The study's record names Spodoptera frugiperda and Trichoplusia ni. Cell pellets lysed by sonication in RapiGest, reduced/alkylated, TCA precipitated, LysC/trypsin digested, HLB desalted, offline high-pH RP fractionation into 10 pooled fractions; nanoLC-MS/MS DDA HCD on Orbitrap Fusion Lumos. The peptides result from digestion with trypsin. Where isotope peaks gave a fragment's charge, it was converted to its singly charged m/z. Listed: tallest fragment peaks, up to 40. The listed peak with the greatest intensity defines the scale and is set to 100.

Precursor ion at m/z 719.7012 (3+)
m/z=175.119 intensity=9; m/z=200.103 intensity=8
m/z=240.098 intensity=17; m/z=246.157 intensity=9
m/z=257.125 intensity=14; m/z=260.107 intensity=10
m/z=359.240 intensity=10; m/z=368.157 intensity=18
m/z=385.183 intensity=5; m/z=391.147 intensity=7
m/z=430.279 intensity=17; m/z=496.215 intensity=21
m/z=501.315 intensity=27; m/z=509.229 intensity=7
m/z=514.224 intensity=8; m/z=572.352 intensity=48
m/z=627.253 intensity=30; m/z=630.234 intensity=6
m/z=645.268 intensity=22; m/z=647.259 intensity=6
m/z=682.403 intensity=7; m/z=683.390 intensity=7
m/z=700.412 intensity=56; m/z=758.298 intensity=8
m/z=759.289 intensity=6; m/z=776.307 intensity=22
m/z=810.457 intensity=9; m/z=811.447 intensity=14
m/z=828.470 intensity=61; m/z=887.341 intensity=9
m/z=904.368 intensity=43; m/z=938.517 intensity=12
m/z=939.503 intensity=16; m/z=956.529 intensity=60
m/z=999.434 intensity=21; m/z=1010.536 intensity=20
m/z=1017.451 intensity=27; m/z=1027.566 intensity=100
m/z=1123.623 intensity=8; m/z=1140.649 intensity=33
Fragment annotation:
175.119  y1 +R
246.157  y2 +A
359.240  y3 +L
430.279  y4 +A
501.315  y5 +A
572.352  y6 +A
700.412  y7 +Q
828.470  y8 +Q
956.529  y9 +Q
1027.566  y10 +A
1140.649  y11 +I
514.224  b4
645.268  b5 +M
776.307  b6 +M
904.368  b7 +Q
1017.451  b8 +I
683.390  y7-NH3
811.447  y8-NH3
939.503  y9-NH3
1010.536  y10-NH3
1123.623  y11-NH3
240.098  b2-H2O
368.157  b3-H2O
496.215  b4-H2O
627.253  b5-H2O
758.298  b6-H2O
759.289  b6-NH3
887.341  b7-NH3
999.434  b8-H2O
200.103  int. AQ
257.125  int. QQ
260.107  int. QM
385.183  int. QQQ
391.147  int. QMM
Best hit: EQQQMMQIIAQQQAAALAR (confidence 99%)
Precursor mass error: -0.6 ppm | Matched intensity: 94% | Cleavages seen: 15 of 18 | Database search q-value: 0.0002 | Precursor neutral mass: 2156.082 Da